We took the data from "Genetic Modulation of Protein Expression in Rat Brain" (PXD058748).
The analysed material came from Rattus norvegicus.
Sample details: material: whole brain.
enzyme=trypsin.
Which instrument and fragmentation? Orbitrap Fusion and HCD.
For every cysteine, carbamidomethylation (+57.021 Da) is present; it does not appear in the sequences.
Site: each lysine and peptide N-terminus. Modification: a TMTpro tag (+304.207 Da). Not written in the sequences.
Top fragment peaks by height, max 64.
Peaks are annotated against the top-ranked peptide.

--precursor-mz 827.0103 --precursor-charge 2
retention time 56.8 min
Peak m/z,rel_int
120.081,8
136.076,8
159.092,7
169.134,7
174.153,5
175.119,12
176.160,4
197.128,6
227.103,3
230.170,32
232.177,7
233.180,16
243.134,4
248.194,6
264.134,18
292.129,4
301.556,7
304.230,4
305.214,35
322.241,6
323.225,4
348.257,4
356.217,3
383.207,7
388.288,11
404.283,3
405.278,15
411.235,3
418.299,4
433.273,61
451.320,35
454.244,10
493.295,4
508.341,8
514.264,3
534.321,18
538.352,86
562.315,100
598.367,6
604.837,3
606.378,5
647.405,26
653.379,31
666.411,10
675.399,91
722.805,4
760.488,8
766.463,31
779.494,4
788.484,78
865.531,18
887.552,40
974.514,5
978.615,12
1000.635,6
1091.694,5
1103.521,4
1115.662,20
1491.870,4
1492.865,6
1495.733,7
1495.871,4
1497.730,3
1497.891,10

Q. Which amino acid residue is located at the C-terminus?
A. It is lysine (K).

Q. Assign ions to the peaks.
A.
451.32,y1+
538.35,y2+
653.38,y3+
766.46,y4+
865.53,y5+
978.62,y6+
1091.69,y7+
433.27,b1+
562.32,b2+
675.40,b3+
788.48,b4+
887.55,b5+
1000.64,b6+
1115.66,b7+
405.28,a1+
534.32,a2+
647.41,a3+
760.49,a4+
243.13,int EI
356.22,int EII
305.21,intact tag

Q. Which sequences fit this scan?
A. QEIIVLDSK, 99%

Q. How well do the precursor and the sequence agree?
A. Referenced to the computed m/z of 827.0076, the error is +3.3 ppm.

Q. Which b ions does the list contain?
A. b1, b2, b3, b4, b5, b6 and b7.

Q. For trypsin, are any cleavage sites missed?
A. None were missed.